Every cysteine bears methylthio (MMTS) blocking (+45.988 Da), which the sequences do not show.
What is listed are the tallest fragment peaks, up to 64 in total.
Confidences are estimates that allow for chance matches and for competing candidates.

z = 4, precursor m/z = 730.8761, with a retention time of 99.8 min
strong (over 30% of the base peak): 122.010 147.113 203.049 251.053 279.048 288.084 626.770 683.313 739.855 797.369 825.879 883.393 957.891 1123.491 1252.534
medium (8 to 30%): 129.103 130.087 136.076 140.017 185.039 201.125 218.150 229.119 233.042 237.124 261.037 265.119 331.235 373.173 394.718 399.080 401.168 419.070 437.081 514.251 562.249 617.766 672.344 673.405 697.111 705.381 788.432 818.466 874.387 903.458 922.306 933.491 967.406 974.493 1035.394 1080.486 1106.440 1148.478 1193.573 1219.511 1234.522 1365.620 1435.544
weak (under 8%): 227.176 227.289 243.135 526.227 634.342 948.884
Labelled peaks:
147.113,y1
331.235,y3
634.342,y6
705.381,y7
818.466,y8
933.491,y9
672.344,y13^2
265.119,b2
967.406,b8
1080.486,b9
1193.573,b10
129.103,y1-18
130.087,y1-17
237.124,a2
136.076,imm. Y
Match: TYVDKPNCIILAISPANQDIATSDAIK
Est. probability: 80%
Not ruled out: SYVEKPNCIILAISPANQDIATSDAIK - 10%
The fragments do not clearly separate these candidates.

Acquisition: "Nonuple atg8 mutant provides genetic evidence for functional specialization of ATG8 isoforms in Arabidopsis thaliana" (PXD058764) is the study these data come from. Organism: Arabidopsis thaliana. Experimental condition: strain: Col-0; material: seedlings, 7-day-old; extract: streptavidin pull-down of biotinylated proteins, on-bead trypsin digest. The digestion used trypsin. Mass spectrometer Orbitrap Exploris 480, fragmentation HCD.